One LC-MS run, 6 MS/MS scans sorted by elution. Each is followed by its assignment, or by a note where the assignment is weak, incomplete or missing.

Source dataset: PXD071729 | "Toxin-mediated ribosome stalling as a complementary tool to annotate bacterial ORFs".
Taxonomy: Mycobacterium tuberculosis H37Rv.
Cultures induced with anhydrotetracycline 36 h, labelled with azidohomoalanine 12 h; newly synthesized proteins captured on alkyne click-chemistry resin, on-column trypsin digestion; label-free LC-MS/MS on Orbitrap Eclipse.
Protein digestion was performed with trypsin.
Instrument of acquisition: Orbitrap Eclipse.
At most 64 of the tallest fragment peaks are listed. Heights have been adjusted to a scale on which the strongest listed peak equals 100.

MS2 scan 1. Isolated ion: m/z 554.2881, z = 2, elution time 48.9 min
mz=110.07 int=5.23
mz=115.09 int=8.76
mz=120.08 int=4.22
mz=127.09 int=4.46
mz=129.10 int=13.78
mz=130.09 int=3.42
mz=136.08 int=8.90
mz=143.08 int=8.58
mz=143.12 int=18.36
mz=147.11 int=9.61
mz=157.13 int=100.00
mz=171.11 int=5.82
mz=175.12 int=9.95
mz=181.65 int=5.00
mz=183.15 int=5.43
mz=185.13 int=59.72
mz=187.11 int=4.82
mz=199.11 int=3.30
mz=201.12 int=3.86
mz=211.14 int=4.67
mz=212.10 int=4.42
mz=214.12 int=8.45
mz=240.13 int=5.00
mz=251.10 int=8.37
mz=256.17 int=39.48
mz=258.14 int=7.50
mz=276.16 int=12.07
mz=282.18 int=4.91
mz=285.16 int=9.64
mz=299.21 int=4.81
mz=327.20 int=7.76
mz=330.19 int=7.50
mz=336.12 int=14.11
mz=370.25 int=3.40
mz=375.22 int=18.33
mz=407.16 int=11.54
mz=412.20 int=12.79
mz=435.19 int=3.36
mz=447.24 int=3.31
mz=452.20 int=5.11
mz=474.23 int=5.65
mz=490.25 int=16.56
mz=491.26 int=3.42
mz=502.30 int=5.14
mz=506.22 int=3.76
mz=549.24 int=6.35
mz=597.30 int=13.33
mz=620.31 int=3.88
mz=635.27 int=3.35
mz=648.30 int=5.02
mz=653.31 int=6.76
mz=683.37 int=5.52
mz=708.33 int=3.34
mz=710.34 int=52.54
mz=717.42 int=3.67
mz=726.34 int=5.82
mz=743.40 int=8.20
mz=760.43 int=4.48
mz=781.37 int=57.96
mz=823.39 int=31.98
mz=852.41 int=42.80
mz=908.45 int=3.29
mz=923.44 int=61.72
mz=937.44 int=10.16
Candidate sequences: no reliable match

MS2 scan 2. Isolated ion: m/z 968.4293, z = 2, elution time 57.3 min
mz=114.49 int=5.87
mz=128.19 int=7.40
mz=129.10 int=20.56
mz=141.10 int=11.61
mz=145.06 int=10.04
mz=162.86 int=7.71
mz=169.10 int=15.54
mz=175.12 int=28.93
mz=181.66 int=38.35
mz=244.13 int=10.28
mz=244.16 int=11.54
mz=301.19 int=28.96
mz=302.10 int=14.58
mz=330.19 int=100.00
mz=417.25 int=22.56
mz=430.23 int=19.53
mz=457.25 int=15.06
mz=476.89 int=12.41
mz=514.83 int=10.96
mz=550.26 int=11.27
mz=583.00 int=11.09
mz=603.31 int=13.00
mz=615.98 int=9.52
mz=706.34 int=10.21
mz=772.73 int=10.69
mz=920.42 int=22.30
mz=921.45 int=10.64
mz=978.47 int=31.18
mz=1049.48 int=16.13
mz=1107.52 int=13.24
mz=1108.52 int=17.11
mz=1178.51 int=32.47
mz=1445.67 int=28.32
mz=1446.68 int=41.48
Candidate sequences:
- DGESTPAVEETSEADIER as its M+1 isotope | 90%
Bond coverage: 8 of 17
Protein match: Phosphatidylglycerol--prolipoprotein diacylglyceryl transferase (lgt, P9WK93)
Location: 356-373
Taxon: Mycobacterium tuberculosis
Peak assignments:
mz=114.49 int=5.87 ?
mz=128.19 int=7.40 ?
mz=129.10 int=20.56 ?
mz=141.10 int=11.61 ?
mz=145.06 int=10.04 a2+
mz=162.86 int=7.71 ?
mz=169.10 int=15.54 ?
mz=175.12 int=28.93 y1+
mz=181.66 int=38.35 ?
mz=244.13 int=10.28 ?
mz=244.16 int=11.54 ?
mz=301.19 int=28.96 ?
mz=302.10 int=14.58 b3+
mz=330.19 int=100.00 ?
mz=417.25 int=22.56 y3+
mz=430.23 int=19.53 ?
mz=457.25 int=15.06 ?
mz=476.89 int=12.41 ?
mz=514.83 int=10.96 ?
mz=550.26 int=11.27 ?
mz=583.00 int=11.09 ?
mz=603.31 int=13.00 y5+
mz=615.98 int=9.52 ?
mz=706.34 int=10.21 ?
mz=772.73 int=10.69 ?
mz=920.42 int=22.30 y8+
mz=921.45 int=10.64 ?
mz=978.47 int=31.18 ?
mz=1049.48 int=16.13 y9+
mz=1107.52 int=13.24 ?
mz=1108.52 int=17.11 ?
mz=1178.51 int=32.47 y10+
mz=1445.67 int=28.32 y13+
mz=1446.68 int=41.48 y13+ isotope

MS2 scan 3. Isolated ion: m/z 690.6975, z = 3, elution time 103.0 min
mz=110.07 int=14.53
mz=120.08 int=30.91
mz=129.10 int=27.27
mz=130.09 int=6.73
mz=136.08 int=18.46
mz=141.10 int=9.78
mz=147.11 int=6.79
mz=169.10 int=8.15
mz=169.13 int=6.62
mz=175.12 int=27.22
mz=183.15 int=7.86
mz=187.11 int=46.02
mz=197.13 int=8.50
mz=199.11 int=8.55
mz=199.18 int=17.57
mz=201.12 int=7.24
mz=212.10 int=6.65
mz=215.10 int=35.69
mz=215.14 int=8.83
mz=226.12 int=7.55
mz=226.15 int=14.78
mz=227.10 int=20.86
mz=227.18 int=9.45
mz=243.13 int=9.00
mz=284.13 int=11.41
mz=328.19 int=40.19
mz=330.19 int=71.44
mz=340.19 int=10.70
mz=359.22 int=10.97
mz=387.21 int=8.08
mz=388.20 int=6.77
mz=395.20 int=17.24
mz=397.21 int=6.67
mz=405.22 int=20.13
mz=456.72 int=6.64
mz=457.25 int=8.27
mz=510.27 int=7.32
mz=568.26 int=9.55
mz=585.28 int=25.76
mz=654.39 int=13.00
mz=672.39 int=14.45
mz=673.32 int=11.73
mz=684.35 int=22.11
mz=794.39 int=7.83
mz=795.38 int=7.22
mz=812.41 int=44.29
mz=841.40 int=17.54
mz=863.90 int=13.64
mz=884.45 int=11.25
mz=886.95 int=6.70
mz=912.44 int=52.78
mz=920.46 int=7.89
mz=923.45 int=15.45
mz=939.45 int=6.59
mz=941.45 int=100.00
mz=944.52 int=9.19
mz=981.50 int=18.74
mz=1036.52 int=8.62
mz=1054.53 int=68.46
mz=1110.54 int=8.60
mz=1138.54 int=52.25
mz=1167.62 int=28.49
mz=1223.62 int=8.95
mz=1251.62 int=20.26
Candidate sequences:
- APKPGELFTFPDHAATLEK as its M+1 isotope | 60%
Peak assignments:
mz=110.07 int=14.53 imm(H)
mz=120.08 int=30.91 imm(F)
mz=129.10 int=27.27 y1-H2O+
mz=130.09 int=6.73 y1-NH3+
mz=136.08 int=18.46 ?
mz=141.10 int=9.78 a2+
mz=147.11 int=6.79 y1+
mz=169.10 int=8.15 b2+
mz=169.13 int=6.62 ?
mz=175.12 int=27.22 ?
mz=183.15 int=7.86 ?
mz=187.11 int=46.02 ?
mz=197.13 int=8.50 ?
mz=199.11 int=8.55 ?
mz=199.18 int=17.57 ?
mz=201.12 int=7.24 ?
mz=212.10 int=6.65 ?
mz=215.10 int=35.69 ?
mz=215.14 int=8.83 ?
mz=226.12 int=7.55 ?
mz=226.15 int=14.78 ?
mz=227.10 int=20.86 ?
mz=227.18 int=9.45 ?
mz=243.13 int=9.00 ?
mz=284.13 int=11.41 ?
mz=328.19 int=40.19 ?
mz=330.19 int=71.44 ?
mz=340.19 int=10.70 ?
mz=359.22 int=10.97 ?
mz=387.21 int=8.08 ?
mz=388.20 int=6.77 ?
mz=395.20 int=17.24 ?
mz=397.21 int=6.67 ?
mz=405.22 int=20.13 ?
mz=456.72 int=6.64 ?
mz=457.25 int=8.27 ?
mz=510.27 int=7.32 ?
mz=568.26 int=9.55 ?
mz=585.28 int=25.76 ?
mz=654.39 int=13.00 ?
mz=672.39 int=14.45 ?
mz=673.32 int=11.73 ?
mz=684.35 int=22.11 ?
mz=794.39 int=7.83 ?
mz=795.38 int=7.22 ?
mz=812.41 int=44.29 ?
mz=841.40 int=17.54 ?
mz=863.90 int=13.64 ?
mz=884.45 int=11.25 y8+
mz=886.95 int=6.70 y16++
mz=912.44 int=52.78 ?
mz=920.46 int=7.89 ?
mz=923.45 int=15.45 ?
mz=939.45 int=6.59 ?
mz=941.45 int=100.00 ?
mz=944.52 int=9.19 ?
mz=981.50 int=18.74 y9+
mz=1036.52 int=8.62 ?
mz=1054.53 int=68.46 ?
mz=1110.54 int=8.60 ?
mz=1138.54 int=52.25 ?
mz=1167.62 int=28.49 b11-H2O+
mz=1223.62 int=8.95 ?
mz=1251.62 int=20.26 ?

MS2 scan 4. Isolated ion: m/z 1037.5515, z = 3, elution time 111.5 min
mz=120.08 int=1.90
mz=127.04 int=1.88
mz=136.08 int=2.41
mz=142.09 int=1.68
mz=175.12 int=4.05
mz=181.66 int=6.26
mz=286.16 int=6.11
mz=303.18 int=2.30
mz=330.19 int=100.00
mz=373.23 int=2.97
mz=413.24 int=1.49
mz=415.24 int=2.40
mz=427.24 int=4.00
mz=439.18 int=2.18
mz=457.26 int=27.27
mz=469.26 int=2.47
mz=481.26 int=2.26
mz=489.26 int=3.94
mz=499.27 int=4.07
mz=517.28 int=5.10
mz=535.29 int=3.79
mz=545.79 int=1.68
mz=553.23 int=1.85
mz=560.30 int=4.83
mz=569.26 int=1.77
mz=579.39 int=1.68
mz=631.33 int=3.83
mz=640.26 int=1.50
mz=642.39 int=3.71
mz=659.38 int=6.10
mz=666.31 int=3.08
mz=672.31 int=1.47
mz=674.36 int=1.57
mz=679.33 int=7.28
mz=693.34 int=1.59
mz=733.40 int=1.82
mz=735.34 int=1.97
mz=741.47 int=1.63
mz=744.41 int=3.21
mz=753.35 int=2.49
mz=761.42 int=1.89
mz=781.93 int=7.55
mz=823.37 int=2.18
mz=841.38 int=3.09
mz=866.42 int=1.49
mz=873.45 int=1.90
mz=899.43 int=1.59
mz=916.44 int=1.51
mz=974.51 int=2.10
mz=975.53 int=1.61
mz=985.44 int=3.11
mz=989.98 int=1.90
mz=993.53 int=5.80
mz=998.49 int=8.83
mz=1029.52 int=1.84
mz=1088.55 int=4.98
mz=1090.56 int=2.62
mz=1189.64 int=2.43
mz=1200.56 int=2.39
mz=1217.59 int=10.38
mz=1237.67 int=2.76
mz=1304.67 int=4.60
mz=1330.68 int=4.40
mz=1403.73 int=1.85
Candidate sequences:
- VRPLLPSDDPFYFPPAGYQHAVPGTVLR as its M+1 isotope | 90%
Bond coverage: 10 of 27
Protein match: Probable inactive lipase Rv1592c (Rv1592c, P9WK89)
Location: 28-55
Taxon: Mycobacterium tuberculosis
Peak assignments:
mz=120.08 int=1.90 b2-NH3++
mz=127.04 int=1.88 ?
mz=136.08 int=2.41 imm(Y)
mz=142.09 int=1.68 ?
mz=175.12 int=4.05 y1+
mz=181.66 int=6.26 ?
mz=286.16 int=6.11 ?
mz=303.18 int=2.30 ?
mz=330.19 int=100.00 ?
mz=373.23 int=2.97 b7-H2O++
mz=413.24 int=1.49 ?
mz=415.24 int=2.40 ?
mz=427.24 int=4.00 ?
mz=439.18 int=2.18 ?
mz=457.26 int=27.27 ?
mz=469.26 int=2.47 ?
mz=481.26 int=2.26 ?
mz=489.26 int=3.94 ?
mz=499.27 int=4.07 ?
mz=517.28 int=5.10 ?
mz=535.29 int=3.79 ?
mz=545.79 int=1.68 b10++
mz=553.23 int=1.85 ?
mz=560.30 int=4.83 ?
mz=569.26 int=1.77 ?
mz=579.39 int=1.68 b5+
mz=631.33 int=3.83 ?
mz=640.26 int=1.50 ?
mz=642.39 int=3.71 y6+
mz=659.38 int=6.10 ?
mz=666.31 int=3.08 ?
mz=672.31 int=1.47 ?
mz=674.36 int=1.57 ?
mz=679.33 int=7.28 ?
mz=693.34 int=1.59 ?
mz=733.40 int=1.82 y14++
mz=735.34 int=1.97 ?
mz=741.47 int=1.63 y7+
mz=744.41 int=3.21 ?
mz=753.35 int=2.49 ?
mz=761.42 int=1.89 ?
mz=781.93 int=7.55 y15++
mz=823.37 int=2.18 ?
mz=841.38 int=3.09 ?
mz=866.42 int=1.49 ?
mz=873.45 int=1.90 ?
mz=899.43 int=1.59 ?
mz=916.44 int=1.51 ?
mz=974.51 int=2.10 ?
mz=975.53 int=1.61 b9-H2O+
mz=985.44 int=3.11 ?
mz=989.98 int=1.90 ?
mz=993.53 int=5.80 b9+
mz=998.49 int=8.83 ?
mz=1029.52 int=1.84 ?
mz=1088.55 int=4.98 ?
mz=1090.56 int=2.62 ?
mz=1189.64 int=2.43 ?
mz=1200.56 int=2.39 ?
mz=1217.59 int=10.38 y22++
mz=1237.67 int=2.76 b11+
mz=1304.67 int=4.60 ?
mz=1330.68 int=4.40 ?
mz=1403.73 int=1.85 ?

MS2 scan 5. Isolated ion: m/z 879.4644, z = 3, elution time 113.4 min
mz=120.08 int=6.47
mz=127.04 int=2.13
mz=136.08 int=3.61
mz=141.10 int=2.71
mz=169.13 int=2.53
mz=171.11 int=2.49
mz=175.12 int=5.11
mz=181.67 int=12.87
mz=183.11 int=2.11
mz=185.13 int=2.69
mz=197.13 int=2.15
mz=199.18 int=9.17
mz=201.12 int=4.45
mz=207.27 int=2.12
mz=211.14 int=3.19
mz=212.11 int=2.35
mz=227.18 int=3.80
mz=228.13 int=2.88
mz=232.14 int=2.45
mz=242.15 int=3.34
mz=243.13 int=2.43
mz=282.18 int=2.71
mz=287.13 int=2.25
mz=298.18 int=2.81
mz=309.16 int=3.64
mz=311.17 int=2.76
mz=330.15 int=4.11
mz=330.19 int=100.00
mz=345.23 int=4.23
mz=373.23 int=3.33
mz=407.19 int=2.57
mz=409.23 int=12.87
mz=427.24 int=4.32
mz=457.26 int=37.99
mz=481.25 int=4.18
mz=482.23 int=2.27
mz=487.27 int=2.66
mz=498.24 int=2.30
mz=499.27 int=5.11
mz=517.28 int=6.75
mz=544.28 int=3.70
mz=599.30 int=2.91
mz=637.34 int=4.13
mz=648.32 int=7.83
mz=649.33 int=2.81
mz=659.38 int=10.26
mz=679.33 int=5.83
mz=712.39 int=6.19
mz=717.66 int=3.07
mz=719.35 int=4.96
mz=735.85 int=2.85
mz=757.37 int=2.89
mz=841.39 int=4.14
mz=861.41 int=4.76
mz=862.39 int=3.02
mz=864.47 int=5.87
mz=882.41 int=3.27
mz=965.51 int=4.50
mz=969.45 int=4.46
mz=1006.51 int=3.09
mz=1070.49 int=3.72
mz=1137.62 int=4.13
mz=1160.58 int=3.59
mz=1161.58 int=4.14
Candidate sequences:
- LIGEGELPQTVPLAFTSYAGMDIGR as its M+1 isotope | 90%
Bond coverage: 12 of 24
Protein match: Probable arylsulfatase AtsB (Aryl-sulfate sulphohydrolase) (Sulfatase) (atsB, O65931)
Location: 891-915
Taxon: Mycobacterium tuberculosis
Peak assignments:
mz=120.08 int=6.47 imm(F)
mz=127.04 int=2.13 ?
mz=136.08 int=3.61 imm(Y)
mz=141.10 int=2.71 ?
mz=169.13 int=2.53 ?
mz=171.11 int=2.49 ?
mz=175.12 int=5.11 y1+
mz=181.67 int=12.87 ?
mz=183.11 int=2.11 ?
mz=185.13 int=2.69 ?
mz=197.13 int=2.15 ?
mz=199.18 int=9.17 a2+
mz=201.12 int=4.45 ?
mz=207.27 int=2.12 ?
mz=211.14 int=3.19 ?
mz=212.11 int=2.35 ?
mz=227.18 int=3.80 b2+
mz=228.13 int=2.88 ?
mz=232.14 int=2.45 y2+
mz=242.15 int=3.34 ?
mz=243.13 int=2.43 ?
mz=282.18 int=2.71 ?
mz=287.13 int=2.25 ?
mz=298.18 int=2.81 ?
mz=309.16 int=3.64 ?
mz=311.17 int=2.76 ?
mz=330.15 int=4.11 ?
mz=330.19 int=100.00 ?
mz=345.23 int=4.23 y3+
mz=373.23 int=3.33 ?
mz=407.19 int=2.57 ?
mz=409.23 int=12.87 ?
mz=427.24 int=4.32 ?
mz=457.26 int=37.99 ?
mz=481.25 int=4.18 ?
mz=482.23 int=2.27 ?
mz=487.27 int=2.66 ?
mz=498.24 int=2.30 ?
mz=499.27 int=5.11 ?
mz=517.28 int=6.75 ?
mz=544.28 int=3.70 ?
mz=599.30 int=2.91 b6+
mz=637.34 int=4.13 ?
mz=648.32 int=7.83 y6+
mz=649.33 int=2.81 ?
mz=659.38 int=10.26 ?
mz=679.33 int=5.83 ?
mz=712.39 int=6.19 b7+
mz=717.66 int=3.07 ?
mz=719.35 int=4.96 y7+
mz=735.85 int=2.85 ?
mz=757.37 int=2.89 ?
mz=841.39 int=4.14 ?
mz=861.41 int=4.76 ?
mz=862.39 int=3.02 ?
mz=864.47 int=5.87 ?
mz=882.41 int=3.27 y8+
mz=965.51 int=4.50 ?
mz=969.45 int=4.46 y9+
mz=1006.51 int=3.09 ?
mz=1070.49 int=3.72 y10+
mz=1137.62 int=4.13 b11+
mz=1160.58 int=3.59 ?
mz=1161.58 int=4.14 ?

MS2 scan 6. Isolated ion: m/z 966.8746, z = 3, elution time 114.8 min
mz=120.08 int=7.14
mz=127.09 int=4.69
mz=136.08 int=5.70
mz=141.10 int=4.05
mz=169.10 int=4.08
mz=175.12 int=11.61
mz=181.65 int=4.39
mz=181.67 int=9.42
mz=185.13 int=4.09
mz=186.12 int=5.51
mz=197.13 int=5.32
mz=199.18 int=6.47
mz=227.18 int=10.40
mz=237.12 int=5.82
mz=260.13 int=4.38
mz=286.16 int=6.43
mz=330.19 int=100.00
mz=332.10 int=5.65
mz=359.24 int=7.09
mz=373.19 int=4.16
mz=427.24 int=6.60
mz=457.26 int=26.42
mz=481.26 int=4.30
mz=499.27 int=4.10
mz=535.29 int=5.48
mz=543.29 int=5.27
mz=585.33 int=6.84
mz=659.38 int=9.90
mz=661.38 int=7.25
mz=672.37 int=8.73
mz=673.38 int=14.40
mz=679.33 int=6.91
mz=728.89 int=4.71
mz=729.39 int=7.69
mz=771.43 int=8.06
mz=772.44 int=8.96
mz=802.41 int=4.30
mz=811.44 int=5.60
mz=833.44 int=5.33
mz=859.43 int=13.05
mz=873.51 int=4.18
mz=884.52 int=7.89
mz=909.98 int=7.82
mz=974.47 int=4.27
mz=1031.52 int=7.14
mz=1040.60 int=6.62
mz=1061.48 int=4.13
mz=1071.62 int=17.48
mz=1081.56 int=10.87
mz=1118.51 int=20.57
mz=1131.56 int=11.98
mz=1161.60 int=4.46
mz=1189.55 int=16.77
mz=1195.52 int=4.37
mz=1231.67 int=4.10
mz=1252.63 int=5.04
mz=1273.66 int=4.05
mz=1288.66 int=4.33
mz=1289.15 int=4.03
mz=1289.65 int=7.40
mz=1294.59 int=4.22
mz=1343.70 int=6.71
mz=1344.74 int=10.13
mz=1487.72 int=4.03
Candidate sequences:
- LALDEPHLLQTLGAGTNLGVLVSGPAGVGK as its M+1 isotope | 85%
Bond coverage: 8 of 29
Protein match: Conserved ATPase (Rv0435c, P96281)
Location: 231-260
Taxon: Mycobacterium tuberculosis
Peak assignments:
mz=120.08 int=7.14 ?
mz=127.09 int=4.69 ?
mz=136.08 int=5.70 ?
mz=141.10 int=4.05 ?
mz=169.10 int=4.08 ?
mz=175.12 int=11.61 ?
mz=181.65 int=4.39 ?
mz=181.67 int=9.42 ?
mz=185.13 int=4.09 b2+
mz=186.12 int=5.51 y2-H2O+
mz=197.13 int=5.32 ?
mz=199.18 int=6.47 ?
mz=227.18 int=10.40 ?
mz=237.12 int=5.82 ?
mz=260.13 int=4.38 ?
mz=286.16 int=6.43 ?
mz=330.19 int=100.00 ?
mz=332.10 int=5.65 ?
mz=359.24 int=7.09 ?
mz=373.19 int=4.16 ?
mz=427.24 int=6.60 ?
mz=457.26 int=26.42 ?
mz=481.26 int=4.30 ?
mz=499.27 int=4.10 ?
mz=535.29 int=5.48 ?
mz=543.29 int=5.27 ?
mz=585.33 int=6.84 y7+
mz=659.38 int=9.90 ?
mz=661.38 int=7.25 ?
mz=672.37 int=8.73 y8+
mz=673.38 int=14.40 y8+ isotope
mz=679.33 int=6.91 ?
mz=728.89 int=4.71 ?
mz=729.39 int=7.69 ?
mz=771.43 int=8.06 y9+
mz=772.44 int=8.96 y9+ isotope
mz=802.41 int=4.30 ?
mz=811.44 int=5.60 ?
mz=833.44 int=5.33 ?
mz=859.43 int=13.05 ?
mz=873.51 int=4.18 ?
mz=884.52 int=7.89 y10+
mz=909.98 int=7.82 ?
mz=974.47 int=4.27 ?
mz=1031.52 int=7.14 ?
mz=1040.60 int=6.62 y12+
mz=1061.48 int=4.13 ?
mz=1071.62 int=17.48 ?
mz=1081.56 int=10.87 ?
mz=1118.51 int=20.57 ?
mz=1131.56 int=11.98 ?
mz=1161.60 int=4.46 ?
mz=1189.55 int=16.77 ?
mz=1195.52 int=4.37 ?
mz=1231.67 int=4.10 b11+
mz=1252.63 int=5.04 ?
mz=1273.66 int=4.05 ?
mz=1288.66 int=4.33 ?
mz=1289.15 int=4.03 ?
mz=1289.65 int=7.40 ?
mz=1294.59 int=4.22 ?
mz=1343.70 int=6.71 ?
mz=1344.74 int=10.13 b12+
mz=1487.72 int=4.03 ?